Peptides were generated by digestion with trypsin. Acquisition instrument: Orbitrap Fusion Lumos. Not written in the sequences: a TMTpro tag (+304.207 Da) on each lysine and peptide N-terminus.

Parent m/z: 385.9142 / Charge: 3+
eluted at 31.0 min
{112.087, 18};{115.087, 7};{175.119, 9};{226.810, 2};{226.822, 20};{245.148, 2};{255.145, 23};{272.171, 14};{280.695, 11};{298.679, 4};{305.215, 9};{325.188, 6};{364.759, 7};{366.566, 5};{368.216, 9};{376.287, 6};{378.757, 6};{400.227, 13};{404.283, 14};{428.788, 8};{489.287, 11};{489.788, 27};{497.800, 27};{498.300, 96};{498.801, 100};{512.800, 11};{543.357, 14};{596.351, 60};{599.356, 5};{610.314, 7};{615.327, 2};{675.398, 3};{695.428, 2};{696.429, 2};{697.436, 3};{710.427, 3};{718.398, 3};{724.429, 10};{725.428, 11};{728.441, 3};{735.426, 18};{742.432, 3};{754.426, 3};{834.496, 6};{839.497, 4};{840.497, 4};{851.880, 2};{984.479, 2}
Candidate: VRPVQPR (prob. 98%)
Elemental formula: C45[13C]7H91N15[15N]2O12
Calculated mass: 1154.7209 Da
Error: -0.1 ppm
Share of listed intensity explained: 37%
Bonds covered: 5 of 6
Annotated peaks:
{112.087, 18} <immonium R-NH3>;{115.087, 7} <?>;{175.119, 9} <y(1)>;{226.810, 2} <?>;{226.822, 20} <?>;{245.148, 2} <?>;{255.145, 23} <y(2)-NH3>;{272.171, 14} <y(2)>;{280.695, 11} <b(2)++>;{298.679, 4} <y(5)++>;{305.215, 9} <whole tag>;{325.188, 6} <internal PVQ>;{364.759, 7} <?>;{366.566, 5} <?>;{368.216, 9} <y(6)-NH3++>;{376.287, 6} <a(1)>;{378.757, 6} <b(4)++>;{400.227, 13} <y(3)>;{404.283, 14} <b(1)>;{428.788, 8} <?>;{489.287, 11} <?>;{489.788, 27} <?>;{497.800, 27} <?>;{498.300, 96} <?>;{498.801, 100} <?>;{512.800, 11} <?>;{543.357, 14} <b(2)-NH3>;{596.351, 60} <y(5)>;{599.356, 5} <?>;{610.314, 7} <?>;{615.327, 2} <?>;{675.398, 3} <?>;{695.428, 2} <?>;{696.429, 2} <?>;{697.436, 3} <?>;{710.427, 3} <?>;{718.398, 3} <?>;{724.429, 10} <?>;{725.428, 11} <?>;{728.441, 3} <?>;{735.426, 18} <y(6)-NH3>;{742.432, 3} <?>;{754.426, 3} <?>;{834.496, 6} <?>;{839.497, 4} <?>;{840.497, 4} <?>;{851.880, 2} <?>;{984.479, 2} <?>